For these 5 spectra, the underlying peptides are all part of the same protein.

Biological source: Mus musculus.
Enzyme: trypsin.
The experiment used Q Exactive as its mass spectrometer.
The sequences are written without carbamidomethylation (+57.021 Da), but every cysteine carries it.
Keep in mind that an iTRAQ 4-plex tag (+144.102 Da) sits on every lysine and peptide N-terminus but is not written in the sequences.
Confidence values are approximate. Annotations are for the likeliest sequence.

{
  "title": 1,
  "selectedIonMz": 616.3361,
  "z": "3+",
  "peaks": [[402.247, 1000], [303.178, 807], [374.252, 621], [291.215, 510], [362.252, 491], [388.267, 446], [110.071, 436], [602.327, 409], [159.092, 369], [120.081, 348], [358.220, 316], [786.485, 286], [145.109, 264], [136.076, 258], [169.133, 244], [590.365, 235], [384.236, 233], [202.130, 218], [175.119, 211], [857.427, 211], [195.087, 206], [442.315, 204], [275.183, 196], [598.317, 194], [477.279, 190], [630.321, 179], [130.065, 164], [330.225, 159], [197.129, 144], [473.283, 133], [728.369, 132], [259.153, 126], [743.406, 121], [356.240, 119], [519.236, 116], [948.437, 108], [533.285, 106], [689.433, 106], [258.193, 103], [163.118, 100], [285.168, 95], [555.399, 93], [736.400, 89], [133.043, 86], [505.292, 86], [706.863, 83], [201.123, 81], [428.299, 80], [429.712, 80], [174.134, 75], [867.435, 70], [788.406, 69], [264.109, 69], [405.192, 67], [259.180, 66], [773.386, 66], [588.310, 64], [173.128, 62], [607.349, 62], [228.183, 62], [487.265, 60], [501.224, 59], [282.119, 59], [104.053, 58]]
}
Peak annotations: 133.043 imm. C(cam), 145.109 whole tag, 159.092 imm. W, 259.153 b(1), 291.215 y(1), 362.252 y(2), 473.283 b(3), 477.279 y(3), 590.365 y(4), 602.327 b(4), 689.433 y(5), 786.485 y(6), 788.406 b(5), 948.437 b(6)
Sequence: NTLEWCLPVIDAK 99%

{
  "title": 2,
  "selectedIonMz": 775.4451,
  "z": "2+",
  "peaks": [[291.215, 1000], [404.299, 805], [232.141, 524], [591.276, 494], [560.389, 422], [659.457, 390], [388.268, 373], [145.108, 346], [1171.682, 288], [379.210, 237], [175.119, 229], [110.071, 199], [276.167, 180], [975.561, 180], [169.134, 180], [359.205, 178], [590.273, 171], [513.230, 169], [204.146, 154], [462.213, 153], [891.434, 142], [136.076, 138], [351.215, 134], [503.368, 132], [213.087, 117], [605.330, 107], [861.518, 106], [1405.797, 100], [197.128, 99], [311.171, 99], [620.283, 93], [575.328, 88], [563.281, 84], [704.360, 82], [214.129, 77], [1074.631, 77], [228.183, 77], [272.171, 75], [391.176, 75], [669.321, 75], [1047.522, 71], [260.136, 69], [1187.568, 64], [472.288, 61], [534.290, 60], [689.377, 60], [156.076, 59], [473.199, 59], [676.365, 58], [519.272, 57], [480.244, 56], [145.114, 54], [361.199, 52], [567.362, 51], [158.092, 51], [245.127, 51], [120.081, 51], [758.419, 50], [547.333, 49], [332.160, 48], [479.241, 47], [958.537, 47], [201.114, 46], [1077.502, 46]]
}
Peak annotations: 120.081 imm. F, 145.108 whole tag, 169.134 internal PV-CO, 197.128 internal PV, 204.146 a(1), 232.141 b(1), 245.127 internal FP, 291.215 y(1), 311.171 internal PVN, 351.215 a(2), 361.199 b(2)-H2O, 379.210 b(2), 404.299 y(2), 503.368 y(3), 513.230 internal PVNSD, 547.333 a(4), 560.389 y(4), 575.328 b(4), 659.457 y(5), 689.377 b(5), 861.518 y(7), 891.434 b(7), 958.537 y(8)-NH3, 975.561 y(8), 1047.522 b(9), 1074.631 y(9), 1171.682 y(10)
Sequence: SFPVNSDVGVLK 99%

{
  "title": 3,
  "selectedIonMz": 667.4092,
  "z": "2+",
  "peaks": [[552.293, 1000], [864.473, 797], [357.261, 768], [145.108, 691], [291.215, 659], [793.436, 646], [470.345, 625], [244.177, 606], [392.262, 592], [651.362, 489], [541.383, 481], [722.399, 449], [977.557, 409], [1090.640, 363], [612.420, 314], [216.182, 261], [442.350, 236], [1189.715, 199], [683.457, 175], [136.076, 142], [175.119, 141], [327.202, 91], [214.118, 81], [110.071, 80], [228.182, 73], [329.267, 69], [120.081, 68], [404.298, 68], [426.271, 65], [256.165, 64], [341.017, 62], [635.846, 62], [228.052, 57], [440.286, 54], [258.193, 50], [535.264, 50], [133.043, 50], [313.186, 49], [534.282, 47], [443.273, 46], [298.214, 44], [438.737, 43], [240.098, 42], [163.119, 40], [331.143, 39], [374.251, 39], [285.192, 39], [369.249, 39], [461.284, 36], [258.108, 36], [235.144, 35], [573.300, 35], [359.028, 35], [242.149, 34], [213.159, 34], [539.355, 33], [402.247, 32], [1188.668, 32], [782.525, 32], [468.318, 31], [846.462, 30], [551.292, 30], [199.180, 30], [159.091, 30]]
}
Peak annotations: 133.043 imm. C(cam), 145.108 whole tag, 214.118 internal AAA, 216.182 a(1), 242.149 internal AAV, 244.177 b(1), 256.165 internal LAA, 291.215 y(1), 298.214 internal LLA, 313.186 internal AAAV, 327.202 internal LAAA, 329.267 a(2), 331.143 internal AVC, 357.261 b(2), 369.249 internal LLAA, 374.251 y(2)-H2O, 392.262 y(2), 442.350 a(3), 470.345 b(3), 534.282 y(3)-H2O, 535.264 y(3)-NH3, 541.383 b(4), 552.293 y(3), 612.420 b(5), 651.362 y(4), 683.457 b(6), 722.399 y(5), 782.525 b(7), 793.436 y(6), 846.462 y(7)-H2O, 864.473 y(7), 977.557 y(8), 1090.640 y(9)
Sequence: VLLAAAVCTK 99%

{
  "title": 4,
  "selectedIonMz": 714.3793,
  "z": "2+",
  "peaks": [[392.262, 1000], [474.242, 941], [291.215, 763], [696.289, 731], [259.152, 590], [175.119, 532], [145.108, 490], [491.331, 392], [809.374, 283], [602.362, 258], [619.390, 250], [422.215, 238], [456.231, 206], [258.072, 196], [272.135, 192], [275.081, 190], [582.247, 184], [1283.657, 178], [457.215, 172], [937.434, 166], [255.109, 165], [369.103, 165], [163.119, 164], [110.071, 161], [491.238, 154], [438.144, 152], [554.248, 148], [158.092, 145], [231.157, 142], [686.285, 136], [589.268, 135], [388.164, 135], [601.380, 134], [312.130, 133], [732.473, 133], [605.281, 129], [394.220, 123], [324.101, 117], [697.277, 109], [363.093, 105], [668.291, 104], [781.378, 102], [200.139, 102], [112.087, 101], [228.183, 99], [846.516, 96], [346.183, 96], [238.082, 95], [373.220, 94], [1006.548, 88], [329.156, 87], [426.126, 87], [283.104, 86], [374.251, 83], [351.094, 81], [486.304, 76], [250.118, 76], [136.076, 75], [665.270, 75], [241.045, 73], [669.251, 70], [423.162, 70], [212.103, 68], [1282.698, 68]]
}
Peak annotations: 136.076 imm. Y, 145.108 whole tag, 231.157 a(1), 259.152 b(1), 275.081 internal CN, 291.215 y(1), 324.101 internal YC, 374.251 y(2)-H2O, 388.164 internal CNI, 392.262 y(2), 394.220 a(2), 422.215 b(2), 438.144 internal YCN, 491.331 y(3), 554.248 a(3), 582.247 b(3), 601.380 y(4)-H2O, 602.362 y(4)-NH3, 619.390 y(4), 668.291 a(4), 696.289 b(4), 732.473 y(5), 781.378 a(5), 809.374 b(5), 846.516 y(6), 937.434 b(6), 1006.548 y(7)
Sequence: NYCNIQVTK 99%

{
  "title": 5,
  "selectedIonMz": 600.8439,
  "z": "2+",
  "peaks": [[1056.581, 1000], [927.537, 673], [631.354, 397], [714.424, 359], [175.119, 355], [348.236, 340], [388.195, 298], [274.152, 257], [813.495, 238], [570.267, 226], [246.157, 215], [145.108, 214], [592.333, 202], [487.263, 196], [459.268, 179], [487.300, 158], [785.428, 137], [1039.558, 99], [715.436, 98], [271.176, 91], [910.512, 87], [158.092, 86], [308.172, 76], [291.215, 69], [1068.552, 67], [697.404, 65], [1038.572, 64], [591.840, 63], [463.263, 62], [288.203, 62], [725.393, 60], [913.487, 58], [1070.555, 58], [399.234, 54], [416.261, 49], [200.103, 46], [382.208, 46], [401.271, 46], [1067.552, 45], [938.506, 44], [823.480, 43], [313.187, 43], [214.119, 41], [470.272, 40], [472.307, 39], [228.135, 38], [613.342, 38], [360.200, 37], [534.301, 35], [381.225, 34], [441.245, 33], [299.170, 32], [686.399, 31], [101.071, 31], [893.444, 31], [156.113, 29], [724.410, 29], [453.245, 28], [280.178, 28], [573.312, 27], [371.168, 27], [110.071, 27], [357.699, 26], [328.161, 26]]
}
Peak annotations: 101.071 imm. Q, 145.108 whole tag, 158.092 y(1)-NH3, 175.119 y(1), 200.103 internal AQ, 214.119 internal NV, 228.135 internal NL, 246.157 a(1), 271.176 y(2)-NH3, 274.152 b(1), 288.203 y(2), 299.170 internal NLA, 313.187 internal LAQ, 328.161 internal NVN, 360.200 a(2), 371.168 b(2)-NH3, 388.195 b(2), 399.234 y(3)-NH3, 416.261 y(3), 441.245 internal NVNL, 459.268 a(3), 470.272 y(4)-NH3, 487.263 b(3), 487.300 y(4), 591.840 precursor-H2O(2+), 592.333 precursor-NH3(2+), 697.404 y(6)-NH3, 714.424 y(6), 785.428 b(6), 813.495 y(7), 910.512 y(8)-NH3, 913.487 b(7), 927.537 y(8)
Sequence: ENVNLAQIR 99%

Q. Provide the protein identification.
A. Coatomer subunit delta (Arcn1, Q5XJY5).

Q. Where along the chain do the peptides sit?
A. VLLAAAVCTK (2-11), ENVNLAQIR (123-131), SFPVNSDVGVLK (352-363), NTLEWCLPVIDAK (436-448), NYCNIQVTK (477-485).

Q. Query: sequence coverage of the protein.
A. covered=53; length=511 residues; coverage=10%